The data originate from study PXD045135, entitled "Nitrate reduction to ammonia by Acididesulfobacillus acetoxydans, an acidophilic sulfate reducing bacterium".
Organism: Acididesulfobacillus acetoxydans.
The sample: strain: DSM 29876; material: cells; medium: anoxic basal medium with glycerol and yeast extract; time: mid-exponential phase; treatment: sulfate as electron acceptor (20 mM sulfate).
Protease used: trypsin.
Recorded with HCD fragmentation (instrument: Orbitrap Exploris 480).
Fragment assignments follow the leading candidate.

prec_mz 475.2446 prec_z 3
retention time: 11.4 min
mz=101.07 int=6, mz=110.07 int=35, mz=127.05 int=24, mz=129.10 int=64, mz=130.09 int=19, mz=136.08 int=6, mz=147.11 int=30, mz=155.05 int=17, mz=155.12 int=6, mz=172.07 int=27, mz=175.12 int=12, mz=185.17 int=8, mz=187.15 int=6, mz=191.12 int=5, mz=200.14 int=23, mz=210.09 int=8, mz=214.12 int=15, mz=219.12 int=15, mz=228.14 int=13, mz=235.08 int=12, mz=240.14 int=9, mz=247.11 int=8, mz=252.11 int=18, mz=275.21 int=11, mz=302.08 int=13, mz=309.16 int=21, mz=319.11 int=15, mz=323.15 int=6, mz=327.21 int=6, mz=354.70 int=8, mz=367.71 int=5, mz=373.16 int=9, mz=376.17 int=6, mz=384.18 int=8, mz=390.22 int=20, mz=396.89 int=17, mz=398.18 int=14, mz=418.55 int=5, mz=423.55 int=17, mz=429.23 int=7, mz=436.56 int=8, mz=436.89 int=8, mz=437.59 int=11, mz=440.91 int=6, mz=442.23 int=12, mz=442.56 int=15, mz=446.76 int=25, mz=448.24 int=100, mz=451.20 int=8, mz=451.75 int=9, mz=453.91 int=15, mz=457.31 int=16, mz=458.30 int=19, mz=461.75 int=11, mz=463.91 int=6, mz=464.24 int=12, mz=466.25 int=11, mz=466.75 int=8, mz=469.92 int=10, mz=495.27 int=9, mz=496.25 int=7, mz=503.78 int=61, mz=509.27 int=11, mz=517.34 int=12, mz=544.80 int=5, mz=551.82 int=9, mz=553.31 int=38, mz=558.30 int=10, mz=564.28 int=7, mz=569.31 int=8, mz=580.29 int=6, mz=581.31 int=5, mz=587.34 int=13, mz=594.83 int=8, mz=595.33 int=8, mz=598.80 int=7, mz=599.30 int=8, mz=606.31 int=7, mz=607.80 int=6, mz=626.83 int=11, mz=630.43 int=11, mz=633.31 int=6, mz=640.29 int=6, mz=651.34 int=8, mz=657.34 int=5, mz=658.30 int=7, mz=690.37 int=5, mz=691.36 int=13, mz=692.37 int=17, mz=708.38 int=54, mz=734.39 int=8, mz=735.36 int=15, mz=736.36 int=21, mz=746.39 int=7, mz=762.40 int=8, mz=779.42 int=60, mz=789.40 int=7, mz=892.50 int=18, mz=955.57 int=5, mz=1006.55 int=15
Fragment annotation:
147.11	y1 +K
708.38	y6
354.70	y6++
779.42	y7 +A
390.22	y7++
892.50	y8 +L
446.76	y8++
1006.55	y9 +N
503.78	y9++
553.31	y10++ +V
626.83	y11++ +M(+15.99)
172.07	b2 +GN
319.11	b3 +M(+15.99)
129.10	y1-H2O
130.09	y1-NH3
691.36	y6-NH3
762.40	y7-NH3
495.27	y9-NH3++
544.80	y10-NH3++
594.83	y11-CH4SO++
155.05	b2-NH3
302.08	b3-NH3
581.31	b6-CH4SO
453.91	parent-CH4SO+++
327.21	internal VNL
448.24	internal AGYR
101.07	Imm-Q
136.08	Imm-Y
595.33	y11-CH4SO++ iso1
Peptide: GNM(+15.99)VNLAGYRGQK - 99%
Modified residues: oxidation on M3
Monoisotopic mass: 1422.7038 Da
Precursor mass error: +5.7 ppm
Matched intensity: 48%
Bonds covered: 7 of 12
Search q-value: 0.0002
Protein match: Alkyl hydroperoxide reductase subunit C-like protein (DEACI_2632, A0A8S0X5W7)
Position in protein: 21-33
Species: Acididesulfobacillus acetoxydans
Residues the ladder does not order: G1-N2, G8-Q12